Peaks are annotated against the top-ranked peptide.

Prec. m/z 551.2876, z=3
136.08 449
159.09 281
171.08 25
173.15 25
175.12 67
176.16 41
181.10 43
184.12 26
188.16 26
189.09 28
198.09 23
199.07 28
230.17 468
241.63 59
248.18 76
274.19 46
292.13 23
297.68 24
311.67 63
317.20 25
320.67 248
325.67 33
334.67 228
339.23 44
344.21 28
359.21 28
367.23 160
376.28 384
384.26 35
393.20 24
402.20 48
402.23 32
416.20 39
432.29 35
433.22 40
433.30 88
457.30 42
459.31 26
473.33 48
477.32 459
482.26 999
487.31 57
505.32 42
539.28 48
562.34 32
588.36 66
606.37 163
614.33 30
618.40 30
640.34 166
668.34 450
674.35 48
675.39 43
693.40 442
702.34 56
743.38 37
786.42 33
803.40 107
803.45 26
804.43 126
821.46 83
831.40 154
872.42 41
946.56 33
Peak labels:
376.28: y1 +K(tmt)
477.32: y2 +T
606.37: y3 +E
693.40: y4 +S
821.46: y5 +Q
367.23: b1 +(tmt)-H
184.12: b1²⁺
482.26: b2 +D
241.63: b2²⁺
668.34: b3 +W
334.67: b3²⁺
831.40: b4 +Y
416.20: b4²⁺
459.31: y2-H2O
588.36: y3-H2O
675.39: y4-H2O
803.45: y5-H2O
804.43: y5-NH3
402.23: y5-H2O²⁺
325.67: b3-H2O²⁺
339.23: a1
640.34: a3
803.40: a4
292.13: internal YQ
136.08: immonium Y
159.09: immonium W
230.17: tag ion
Call: (tmt)-HDWYQSETK(tmt)
Chance of being right: 99%
Modified residues: a TMT 6/10/11-plex tag on the N-terminus and a TMT 6/10/11-plex tag on K9 | Chemical formula: C69[13C]8H112N16[15N]2O22 | Monoisotopic mass: 1650.8408 Da | Precursor mass error: +0.1 ppm | Bond coverage: 8 of 8 | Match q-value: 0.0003

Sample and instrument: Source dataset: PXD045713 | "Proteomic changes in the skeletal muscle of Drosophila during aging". The sample was obtained from Drosophila melanogaster. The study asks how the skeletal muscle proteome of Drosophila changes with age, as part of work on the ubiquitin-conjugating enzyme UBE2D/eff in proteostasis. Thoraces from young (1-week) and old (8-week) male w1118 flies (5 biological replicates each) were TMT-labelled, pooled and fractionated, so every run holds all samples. The digest was prepared with trypsin. Fragmentation by HCD; spectra measured on Orbitrap Fusion.